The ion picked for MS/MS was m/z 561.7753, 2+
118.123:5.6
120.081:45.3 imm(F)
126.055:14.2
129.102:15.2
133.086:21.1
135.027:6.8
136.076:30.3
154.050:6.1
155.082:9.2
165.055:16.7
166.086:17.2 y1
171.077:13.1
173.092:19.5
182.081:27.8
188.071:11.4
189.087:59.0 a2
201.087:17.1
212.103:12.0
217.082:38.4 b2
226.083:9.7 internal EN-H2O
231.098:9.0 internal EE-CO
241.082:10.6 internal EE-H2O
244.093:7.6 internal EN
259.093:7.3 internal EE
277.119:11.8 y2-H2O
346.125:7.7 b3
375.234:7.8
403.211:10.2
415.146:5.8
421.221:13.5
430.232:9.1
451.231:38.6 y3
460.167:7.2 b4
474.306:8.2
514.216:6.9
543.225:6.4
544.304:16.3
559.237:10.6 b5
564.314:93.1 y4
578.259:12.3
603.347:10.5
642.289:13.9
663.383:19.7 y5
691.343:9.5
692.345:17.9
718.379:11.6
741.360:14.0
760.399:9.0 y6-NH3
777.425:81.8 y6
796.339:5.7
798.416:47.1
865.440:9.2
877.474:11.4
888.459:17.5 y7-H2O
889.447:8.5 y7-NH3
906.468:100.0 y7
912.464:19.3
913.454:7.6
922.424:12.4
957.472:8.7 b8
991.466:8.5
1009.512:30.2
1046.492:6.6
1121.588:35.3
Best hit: SEENVIREF
Assignment confidence: very high
Modifications: none | Calculated mass: 1121.5353 Da | Mass error: +0.7 ppm | Cleavages seen: 6 of 8 | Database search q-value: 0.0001 | Source protein: Thioredoxin-related transmembrane protein 2 (TMX2, Q9Y320) | Residues: 247-255 | Measured neutral mass: 1121.536 Da | Order not shown by the fragments: S1-E2, R7-E8

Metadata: Material from Homo sapiens was analysed. Sample details: material: primary tumor tissue (sigmoid colon); clinical group: colon adenocarcinoma; extract: HLA class I peptides (W6/32 immunoprecipitation). Take into account that no protease digestion was applied to these peptides. Mass spectrometer: Orbitrap Ascend.